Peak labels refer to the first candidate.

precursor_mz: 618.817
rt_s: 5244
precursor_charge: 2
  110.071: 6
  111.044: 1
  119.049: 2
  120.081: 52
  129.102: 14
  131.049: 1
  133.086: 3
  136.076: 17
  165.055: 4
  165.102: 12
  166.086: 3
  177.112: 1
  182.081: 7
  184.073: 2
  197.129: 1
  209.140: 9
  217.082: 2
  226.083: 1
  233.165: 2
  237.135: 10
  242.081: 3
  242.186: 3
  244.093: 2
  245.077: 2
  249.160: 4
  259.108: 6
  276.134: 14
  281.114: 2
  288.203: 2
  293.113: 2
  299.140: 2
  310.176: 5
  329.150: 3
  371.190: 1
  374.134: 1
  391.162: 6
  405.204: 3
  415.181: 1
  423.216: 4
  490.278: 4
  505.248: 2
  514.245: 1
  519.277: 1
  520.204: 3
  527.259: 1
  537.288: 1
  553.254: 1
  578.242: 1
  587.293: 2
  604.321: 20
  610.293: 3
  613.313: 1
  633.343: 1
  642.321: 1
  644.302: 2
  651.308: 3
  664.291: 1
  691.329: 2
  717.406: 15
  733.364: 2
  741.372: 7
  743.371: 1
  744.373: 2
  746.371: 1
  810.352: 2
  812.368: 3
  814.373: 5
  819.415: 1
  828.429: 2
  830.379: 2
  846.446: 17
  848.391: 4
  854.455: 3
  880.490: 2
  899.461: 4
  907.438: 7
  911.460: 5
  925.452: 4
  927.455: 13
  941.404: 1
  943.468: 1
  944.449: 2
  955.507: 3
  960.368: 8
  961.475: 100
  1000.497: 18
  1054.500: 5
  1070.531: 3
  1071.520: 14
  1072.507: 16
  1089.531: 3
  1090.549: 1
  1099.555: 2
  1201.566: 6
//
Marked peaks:
* 110.071 = imm. H
* 136.076 = imm. Y
* 182.081 = y1
* 209.140 = a2
* 237.135 = b2
* 310.176 = y2
* 405.204 = b3-H2O
* 423.216 = b3
* 519.277 = b8-H2O++
* 651.308 = b5
* 814.373 = b6
* 899.461 = a7
* 927.455 = b7
* 1000.497 = y7
* 1099.555 = y8
Ranking:
#1 HVWPMYLKY: almost certain, 99%
Chemical formula: C62H85N13O12S
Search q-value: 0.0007
Protein match: Nicotinamide riboside kinase 1 (NMRK1, Q9NWW6)
Species: Homo sapiens
Order not shown by the fragments: P4-M5

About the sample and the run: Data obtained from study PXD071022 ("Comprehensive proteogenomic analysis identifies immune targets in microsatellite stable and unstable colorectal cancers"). The analysed material came from Homo sapiens. Sample conditions: material: primary tumor tissue (colon); clinical group: colorectal adenocarcinoma; extract: HLA class I peptides (W6/32 immunoprecipitation). Keep in mind that nobody digested this sample with a protease before measuring it. Which instrument? Orbitrap Ascend.